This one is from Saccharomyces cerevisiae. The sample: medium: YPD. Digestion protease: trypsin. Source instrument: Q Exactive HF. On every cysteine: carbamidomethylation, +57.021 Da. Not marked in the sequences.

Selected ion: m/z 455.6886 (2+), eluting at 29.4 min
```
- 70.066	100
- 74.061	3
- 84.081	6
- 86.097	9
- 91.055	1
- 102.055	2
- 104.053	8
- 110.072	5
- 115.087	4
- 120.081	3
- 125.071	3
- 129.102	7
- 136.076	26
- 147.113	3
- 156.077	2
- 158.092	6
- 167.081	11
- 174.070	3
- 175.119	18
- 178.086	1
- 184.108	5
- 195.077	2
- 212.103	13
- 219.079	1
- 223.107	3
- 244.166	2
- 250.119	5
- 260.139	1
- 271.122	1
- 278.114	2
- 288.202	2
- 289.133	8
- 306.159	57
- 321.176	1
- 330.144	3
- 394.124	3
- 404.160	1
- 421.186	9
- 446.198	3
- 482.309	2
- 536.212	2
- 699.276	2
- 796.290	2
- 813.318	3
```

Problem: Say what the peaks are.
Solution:
  70.07 imm(P)
  104.05 imm(M)
  136.08 imm(Y)
  158.09 y_1-17
  175.12 y_1
  184.11 a_2
  195.08 b_2-17
  212.10 b_2
  250.12 int NY-28
  278.11 int NY
  289.13 y_2-17
  306.16 y_2
  394.12 int YDD
  404.16 y_3-17
  421.19 y_3
  536.21 y_4
  699.28 y_5
  796.29 y_6-17
  813.32 y_6

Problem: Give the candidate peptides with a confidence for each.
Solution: PNYDDMR, secure

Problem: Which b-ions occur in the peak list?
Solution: b2.

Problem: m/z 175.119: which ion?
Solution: The signal at m/z 175.119 is annotated y_1: the last residue (R), charge 1+.